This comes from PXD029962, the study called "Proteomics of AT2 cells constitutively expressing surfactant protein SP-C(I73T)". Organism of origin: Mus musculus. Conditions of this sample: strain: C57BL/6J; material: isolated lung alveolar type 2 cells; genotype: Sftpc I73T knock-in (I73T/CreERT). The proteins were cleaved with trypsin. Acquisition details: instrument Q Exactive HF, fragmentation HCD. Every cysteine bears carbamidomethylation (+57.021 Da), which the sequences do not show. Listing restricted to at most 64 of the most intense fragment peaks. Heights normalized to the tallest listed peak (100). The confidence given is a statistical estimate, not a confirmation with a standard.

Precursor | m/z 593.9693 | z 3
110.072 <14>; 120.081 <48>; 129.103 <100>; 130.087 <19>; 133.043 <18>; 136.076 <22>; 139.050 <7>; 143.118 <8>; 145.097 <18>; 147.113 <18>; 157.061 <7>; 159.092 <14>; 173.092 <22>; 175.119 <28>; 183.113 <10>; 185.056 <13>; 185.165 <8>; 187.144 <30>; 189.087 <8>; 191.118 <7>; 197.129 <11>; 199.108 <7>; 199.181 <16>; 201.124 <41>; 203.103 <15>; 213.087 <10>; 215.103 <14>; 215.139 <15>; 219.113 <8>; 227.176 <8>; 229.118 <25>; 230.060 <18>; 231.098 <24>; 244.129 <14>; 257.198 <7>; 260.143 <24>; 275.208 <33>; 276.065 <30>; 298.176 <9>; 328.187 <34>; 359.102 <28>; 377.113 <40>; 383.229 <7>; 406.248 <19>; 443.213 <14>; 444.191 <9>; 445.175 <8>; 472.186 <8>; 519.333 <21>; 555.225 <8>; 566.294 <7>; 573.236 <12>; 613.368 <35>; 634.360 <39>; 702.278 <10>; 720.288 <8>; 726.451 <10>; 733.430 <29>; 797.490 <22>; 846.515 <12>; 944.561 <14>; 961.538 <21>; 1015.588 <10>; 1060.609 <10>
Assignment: CDTLTEVDLVDLMKK
Confidence: 99%
Modified residues: only the fixed ones
Molecular formula: C75H130N18O27S2
Backbone bonds with an ion: 11 of 14
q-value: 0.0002
From protein: Carbonyl reductase [NADPH] 3 (Cbr3, Q8K354)
Position in protein: 160-174
Precursor neutral mass: 1778.886 Da
Stretches of unproven order: C1-D2, L4-E6
Annotation: 129.103 y1-H2O, 130.087 y1-NH3, 133.043 a1, 147.113 y1, 257.198 y2-H2O, 275.208 y2, 276.065 b2, 328.187 int VDL, 359.102 b3-H2O, 377.113 b3, 406.248 y3, 443.213 int DLVD, 472.186 b4-H2O, 519.333 y4, 573.236 b5-H2O, 634.360 y5, 702.278 b6-H2O, 720.288 b6, 733.430 y6, 846.515 y7, 961.538 y8, 1060.609 y9